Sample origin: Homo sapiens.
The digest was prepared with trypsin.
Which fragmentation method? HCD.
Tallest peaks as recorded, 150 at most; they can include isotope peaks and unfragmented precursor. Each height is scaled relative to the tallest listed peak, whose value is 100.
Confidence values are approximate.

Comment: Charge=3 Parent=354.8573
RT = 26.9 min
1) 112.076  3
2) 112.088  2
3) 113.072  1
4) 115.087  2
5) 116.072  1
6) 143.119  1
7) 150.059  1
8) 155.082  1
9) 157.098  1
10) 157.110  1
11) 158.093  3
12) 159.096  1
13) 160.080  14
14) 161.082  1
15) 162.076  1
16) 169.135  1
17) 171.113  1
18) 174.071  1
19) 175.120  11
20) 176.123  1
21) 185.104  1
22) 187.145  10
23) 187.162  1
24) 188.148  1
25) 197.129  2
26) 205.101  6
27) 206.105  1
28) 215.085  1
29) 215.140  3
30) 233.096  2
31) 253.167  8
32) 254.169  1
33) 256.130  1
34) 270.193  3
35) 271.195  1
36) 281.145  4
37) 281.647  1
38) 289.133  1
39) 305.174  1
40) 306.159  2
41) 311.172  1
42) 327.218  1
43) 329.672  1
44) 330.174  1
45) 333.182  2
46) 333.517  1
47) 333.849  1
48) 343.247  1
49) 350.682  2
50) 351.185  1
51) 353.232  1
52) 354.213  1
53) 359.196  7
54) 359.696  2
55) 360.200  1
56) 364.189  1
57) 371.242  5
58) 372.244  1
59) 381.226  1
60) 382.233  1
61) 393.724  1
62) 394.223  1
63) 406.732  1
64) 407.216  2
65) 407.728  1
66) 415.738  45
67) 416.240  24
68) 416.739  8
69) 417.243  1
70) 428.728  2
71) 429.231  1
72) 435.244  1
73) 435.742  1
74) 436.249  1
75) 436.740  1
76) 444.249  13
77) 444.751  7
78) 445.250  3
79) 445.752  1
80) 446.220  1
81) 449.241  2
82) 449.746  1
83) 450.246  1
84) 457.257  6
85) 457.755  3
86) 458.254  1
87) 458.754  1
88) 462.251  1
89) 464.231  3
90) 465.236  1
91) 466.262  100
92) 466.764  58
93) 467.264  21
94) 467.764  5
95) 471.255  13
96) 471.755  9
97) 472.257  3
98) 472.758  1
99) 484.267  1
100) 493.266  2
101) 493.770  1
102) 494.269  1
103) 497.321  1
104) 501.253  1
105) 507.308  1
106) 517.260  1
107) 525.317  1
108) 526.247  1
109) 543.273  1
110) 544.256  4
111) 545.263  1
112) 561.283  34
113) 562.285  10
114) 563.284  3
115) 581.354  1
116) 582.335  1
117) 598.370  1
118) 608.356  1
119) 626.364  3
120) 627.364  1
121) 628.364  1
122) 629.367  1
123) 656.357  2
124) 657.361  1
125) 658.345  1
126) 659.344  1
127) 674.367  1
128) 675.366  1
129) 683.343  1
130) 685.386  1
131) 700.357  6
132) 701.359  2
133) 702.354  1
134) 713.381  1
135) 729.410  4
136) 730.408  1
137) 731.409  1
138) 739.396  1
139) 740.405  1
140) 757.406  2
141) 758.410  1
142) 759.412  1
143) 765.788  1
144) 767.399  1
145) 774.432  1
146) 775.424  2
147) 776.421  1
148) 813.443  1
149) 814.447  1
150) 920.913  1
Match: MTLRPGTMR
How sure: 0.99
Modified residues: none
Calculated mass: 1061.5474 Da
Mass error: +2.5 ppm
Observed mass: 1061.550 Da
Order not fixed by the main ion series: none
Fragment matches:
175.120 y1 +R
306.159 y2 +M
464.231 y4 +GT
561.283 y5 +P
281.145 y5++
359.196 y6++ +R
415.738 y7++ +L
466.262 y8++ +T
233.096 b2 +MT
656.357 b6
757.406 b7 +T
157.110 y1-H2O
158.093 y1-NH3
289.133 y2-NH3
446.220 y4-H2O
543.273 y5-H2O
544.256 y5-NH3
700.357 y6-NH3
350.682 y6-NH3++
813.443 y7-NH3
406.732 y7-H2O++
457.257 y8-H2O++
215.085 b2-H2O
484.267 b4-H2O
739.396 b7-H2O
205.101 a2
628.364 a6
729.410 a7
155.082 internal-PG
187.145 internal-TL-CO
197.129 internal-TL-H2O
215.140 internal-TL
256.130 internal-PGT
270.193 internal-LR
353.232 internal-TLR-H2O
371.242 internal-TLR
112.088 immonium R-NH3
159.096 y1-NH3 M+1
176.123 y1 M+1
188.148 internal-TL-CO M+1
206.105 a2 M+1
271.195 internal-LR M+1
281.647 y5++ M+1
351.185 y6-NH3++ M+1
359.696 y6++ M+1
360.200 y6++ M+2
372.244 internal-TLR M+1
416.240 y7++ M+1
416.739 y7++ M+2
417.243 y7++ M+3
457.755 y8-H2O++ M+1
458.254 y8-H2O++ M+2
458.754 y8-H2O++ M+3
465.236 y4 M+1
466.764 y8++ M+1
467.264 y8++ M+2
467.764 y8++ M+3
545.263 y5-NH3 M+1
562.285 y5 M+1
563.284 y5 M+2
629.367 a6 M+1
657.361 b6 M+1
701.359 y6-NH3 M+1
730.408 a7 M+1
731.409 a7 M+2
740.405 b7-H2O M+1
758.410 b7 M+1
759.412 b7 M+2
814.447 y7-NH3 M+1